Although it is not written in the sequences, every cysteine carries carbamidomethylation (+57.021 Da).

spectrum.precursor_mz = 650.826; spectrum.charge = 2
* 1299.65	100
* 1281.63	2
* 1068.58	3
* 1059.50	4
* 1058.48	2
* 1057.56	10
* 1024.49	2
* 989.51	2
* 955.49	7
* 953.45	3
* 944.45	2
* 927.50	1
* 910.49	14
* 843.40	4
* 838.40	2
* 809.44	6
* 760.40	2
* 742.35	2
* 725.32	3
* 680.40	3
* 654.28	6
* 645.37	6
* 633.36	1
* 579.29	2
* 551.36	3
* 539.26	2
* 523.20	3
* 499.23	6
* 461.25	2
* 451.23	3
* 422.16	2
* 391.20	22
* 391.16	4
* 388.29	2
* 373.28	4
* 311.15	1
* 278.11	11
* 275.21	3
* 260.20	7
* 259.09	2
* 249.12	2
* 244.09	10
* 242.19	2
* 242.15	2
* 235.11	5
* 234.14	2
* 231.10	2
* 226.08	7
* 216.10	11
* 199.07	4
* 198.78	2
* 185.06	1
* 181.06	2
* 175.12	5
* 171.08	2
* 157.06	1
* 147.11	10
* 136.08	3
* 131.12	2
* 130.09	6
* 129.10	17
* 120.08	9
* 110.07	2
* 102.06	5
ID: NEFTEEYLKK
Probability: 99%
Theoretical neutral mass: 1299.6347 Da | Bond coverage: 8 of 9 | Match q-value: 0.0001 | Precursor neutral mass: 1299.637 Da | Order taken from the database: N1-E2
Assigned peaks:
* 129.10 = y1-H2O
* 910.49 = y7
* 216.10 = a2
* 244.09 = b2
* 1057.56 = y8
* 147.11 = y1
* 120.08 = Imm-F
* 226.08 = b2-H2O
* 809.44 = y6
* 130.09 = y1-NH3
* 102.06 = Imm-E
* 391.16 = b3
* 136.08 = Imm-Y
* 551.36 = y4
* 523.20 = int. TEEY
* 680.40 = y5
* 275.21 = y2
* 422.16 = int. EEY
* 388.29 = y3

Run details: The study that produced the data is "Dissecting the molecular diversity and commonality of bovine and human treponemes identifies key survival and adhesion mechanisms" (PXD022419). Protease: trypsin. Measured on Q Exactive.